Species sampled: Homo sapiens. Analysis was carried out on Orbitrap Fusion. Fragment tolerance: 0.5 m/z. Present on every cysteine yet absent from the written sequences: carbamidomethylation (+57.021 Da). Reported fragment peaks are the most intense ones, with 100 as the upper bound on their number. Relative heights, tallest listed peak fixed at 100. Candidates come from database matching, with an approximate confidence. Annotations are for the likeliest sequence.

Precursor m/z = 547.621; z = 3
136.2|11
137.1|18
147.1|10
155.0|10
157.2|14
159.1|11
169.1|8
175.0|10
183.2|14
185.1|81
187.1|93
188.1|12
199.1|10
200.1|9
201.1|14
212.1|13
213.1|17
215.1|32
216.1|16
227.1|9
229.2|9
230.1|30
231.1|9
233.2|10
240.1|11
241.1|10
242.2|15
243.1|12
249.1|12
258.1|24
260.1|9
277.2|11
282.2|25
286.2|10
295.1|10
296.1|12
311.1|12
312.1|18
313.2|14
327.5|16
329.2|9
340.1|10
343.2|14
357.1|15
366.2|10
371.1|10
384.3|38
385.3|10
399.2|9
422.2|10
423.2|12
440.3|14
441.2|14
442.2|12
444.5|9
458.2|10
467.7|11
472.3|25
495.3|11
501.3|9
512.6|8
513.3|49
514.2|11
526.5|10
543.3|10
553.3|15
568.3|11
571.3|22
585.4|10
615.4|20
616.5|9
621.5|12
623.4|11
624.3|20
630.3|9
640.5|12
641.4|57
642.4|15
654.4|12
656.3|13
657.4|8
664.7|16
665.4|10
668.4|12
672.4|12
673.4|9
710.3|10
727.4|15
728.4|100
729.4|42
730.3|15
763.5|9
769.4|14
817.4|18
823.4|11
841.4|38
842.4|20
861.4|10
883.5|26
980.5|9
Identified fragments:
ion	m/z
y1 +R[+10.0083]	185.1
y2 +Q	313.2
y3 +A	384.3
y4 +E	513.3
y5 +Q	641.4
y6 +S	728.4
y7 +L	841.4
y10(2+) +VTQ	585.4
b2 +TL	215.1
b3 +Q	343.2
b4 +E	472.3
b5 +V	571.3
b6 +T	672.4
y2-17	296.1
y4-18	495.3
y5-18	623.4
y5-17	624.3
b5-18	553.3
b6-18	654.4
a2	187.1
y3 isotope	385.3
y4 isotope	514.2
y5 isotope	642.4
y6 isotope	729.4
y7 isotope	842.4
Assignment: TLQEVTQLSQEAQR[+10.0083], 99%
Modified residues: a heavy SILAC label on R14
Chemical formula: C61[13C]6H115N17[15N]4O26
Monoisotopic mass: 1639.8405 Da
Matched intensity: 45%
Bonds covered: 12 of 13
Protein match: Trifunctional enzyme subunit alpha, mitochondrial (HADHA, P40939)
Species: Homo sapiens
Precursor neutral mass: 1639.841 Da
Residues whose order the peaks leave open: T1-L2